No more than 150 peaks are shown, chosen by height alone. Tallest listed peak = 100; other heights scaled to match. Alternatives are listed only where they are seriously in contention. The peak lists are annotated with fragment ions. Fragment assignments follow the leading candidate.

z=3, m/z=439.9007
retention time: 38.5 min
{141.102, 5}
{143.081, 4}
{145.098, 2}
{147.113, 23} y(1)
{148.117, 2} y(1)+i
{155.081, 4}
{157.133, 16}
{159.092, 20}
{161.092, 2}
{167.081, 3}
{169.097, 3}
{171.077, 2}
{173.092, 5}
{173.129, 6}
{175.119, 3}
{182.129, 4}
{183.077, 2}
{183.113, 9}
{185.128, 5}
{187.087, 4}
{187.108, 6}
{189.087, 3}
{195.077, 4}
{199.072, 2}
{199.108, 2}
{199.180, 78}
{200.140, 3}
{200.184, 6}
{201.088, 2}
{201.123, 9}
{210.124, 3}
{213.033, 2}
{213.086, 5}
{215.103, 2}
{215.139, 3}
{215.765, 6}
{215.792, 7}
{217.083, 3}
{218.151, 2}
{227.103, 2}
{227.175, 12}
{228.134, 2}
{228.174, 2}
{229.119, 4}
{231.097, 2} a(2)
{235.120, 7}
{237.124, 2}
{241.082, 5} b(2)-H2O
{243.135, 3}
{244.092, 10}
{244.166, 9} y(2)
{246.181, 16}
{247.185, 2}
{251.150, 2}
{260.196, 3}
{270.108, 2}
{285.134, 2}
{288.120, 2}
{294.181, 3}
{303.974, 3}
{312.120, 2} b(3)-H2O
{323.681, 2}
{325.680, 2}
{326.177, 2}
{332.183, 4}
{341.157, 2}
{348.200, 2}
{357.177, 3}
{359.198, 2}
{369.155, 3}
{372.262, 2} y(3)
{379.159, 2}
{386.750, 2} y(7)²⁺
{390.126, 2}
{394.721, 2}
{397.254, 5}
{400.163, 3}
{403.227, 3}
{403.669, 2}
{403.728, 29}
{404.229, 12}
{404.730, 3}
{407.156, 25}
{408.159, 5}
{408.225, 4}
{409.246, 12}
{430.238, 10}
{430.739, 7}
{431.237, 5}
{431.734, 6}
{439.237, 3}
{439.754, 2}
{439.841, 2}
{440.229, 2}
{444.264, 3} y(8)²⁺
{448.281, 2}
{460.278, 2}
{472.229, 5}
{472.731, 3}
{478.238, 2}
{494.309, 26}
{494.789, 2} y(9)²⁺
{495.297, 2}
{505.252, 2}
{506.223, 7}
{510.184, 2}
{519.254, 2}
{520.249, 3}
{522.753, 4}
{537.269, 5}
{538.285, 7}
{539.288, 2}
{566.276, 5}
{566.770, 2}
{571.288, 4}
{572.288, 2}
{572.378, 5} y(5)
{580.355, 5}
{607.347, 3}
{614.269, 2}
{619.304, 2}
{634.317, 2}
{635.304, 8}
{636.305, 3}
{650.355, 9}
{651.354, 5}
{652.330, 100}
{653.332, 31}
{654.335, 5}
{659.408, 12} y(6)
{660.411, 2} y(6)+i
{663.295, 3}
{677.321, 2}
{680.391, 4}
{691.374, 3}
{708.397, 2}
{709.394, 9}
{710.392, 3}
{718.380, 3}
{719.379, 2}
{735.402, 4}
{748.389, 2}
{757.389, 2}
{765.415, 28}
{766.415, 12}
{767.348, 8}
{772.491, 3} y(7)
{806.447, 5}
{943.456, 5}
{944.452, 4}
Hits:
1. EEATDLSSLKPK | probable
Modifications: none
Monoisotopic mass: 1316.6824 Da
Mass error: -1.6 ppm
Intensity explained: 8%
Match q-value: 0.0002
Taxon: Bos taurus
Order taken from the database: E1-A3, S8-L9
Probably co-isolated: LINEYVK [z=2] - 227.175: b(2) | 246.181: y(2) | 409.246: y(3) | 538.285: y(4) | 652.330: y(5) | 765.415: y(6)

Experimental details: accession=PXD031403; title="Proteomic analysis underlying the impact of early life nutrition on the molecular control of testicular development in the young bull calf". This one is from Bos taurus. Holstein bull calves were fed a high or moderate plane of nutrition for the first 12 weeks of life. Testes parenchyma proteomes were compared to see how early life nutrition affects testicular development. Sample conditions: material: testes parenchyma. The protease here was trypsin. Acquisition: HCD on Q Exactive.